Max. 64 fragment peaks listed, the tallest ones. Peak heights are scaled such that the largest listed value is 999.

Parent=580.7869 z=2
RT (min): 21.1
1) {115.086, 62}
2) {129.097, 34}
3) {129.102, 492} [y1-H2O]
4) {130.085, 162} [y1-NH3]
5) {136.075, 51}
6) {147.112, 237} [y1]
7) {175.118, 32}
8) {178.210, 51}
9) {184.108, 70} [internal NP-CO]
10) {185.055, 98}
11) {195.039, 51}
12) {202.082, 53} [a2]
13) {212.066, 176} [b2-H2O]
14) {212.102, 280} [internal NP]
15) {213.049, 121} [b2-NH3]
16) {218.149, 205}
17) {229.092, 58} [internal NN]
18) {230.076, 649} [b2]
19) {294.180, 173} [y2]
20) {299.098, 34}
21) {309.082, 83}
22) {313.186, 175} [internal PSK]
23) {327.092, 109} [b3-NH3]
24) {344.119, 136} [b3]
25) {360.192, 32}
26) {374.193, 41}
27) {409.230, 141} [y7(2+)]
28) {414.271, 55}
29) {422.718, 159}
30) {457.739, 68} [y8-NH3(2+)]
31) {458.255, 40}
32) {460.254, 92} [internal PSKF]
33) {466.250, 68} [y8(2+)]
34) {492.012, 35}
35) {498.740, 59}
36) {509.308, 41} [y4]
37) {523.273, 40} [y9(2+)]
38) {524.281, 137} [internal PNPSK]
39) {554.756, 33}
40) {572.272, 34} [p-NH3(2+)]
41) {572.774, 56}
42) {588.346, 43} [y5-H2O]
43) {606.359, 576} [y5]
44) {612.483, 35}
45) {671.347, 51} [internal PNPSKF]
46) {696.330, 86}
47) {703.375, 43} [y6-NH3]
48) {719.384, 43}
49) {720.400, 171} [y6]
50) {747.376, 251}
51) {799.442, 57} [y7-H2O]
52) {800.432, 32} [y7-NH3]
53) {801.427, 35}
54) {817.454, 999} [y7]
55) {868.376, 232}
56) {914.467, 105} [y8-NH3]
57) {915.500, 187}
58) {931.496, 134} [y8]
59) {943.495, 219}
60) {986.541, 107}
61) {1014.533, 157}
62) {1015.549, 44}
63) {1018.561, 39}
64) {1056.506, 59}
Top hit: DNNPNPSKFK - confident, 99%
PTMs: none
Calculated monoisotopic mass: 1159.5622 Da
Precursor error: -2.5 ppm
Share of listed intensity explained: 68%
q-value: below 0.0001
Protein match: ATP-dependent zinc metalloprotease FtsH (ftsH, A5FGN4)
Neutral mass: 1159.559 Da
Order not shown by the fragments: S7-K8

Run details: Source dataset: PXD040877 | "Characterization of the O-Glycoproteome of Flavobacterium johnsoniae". Sample from Flavobacterium johnsoniae UW101. Recorded for this sample: strain: UW101; extract: SDS-PAGE gel bands, trypsin digest. Proteolysis was carried out with trypsin. Run on Orbitrap Fusion Lumos.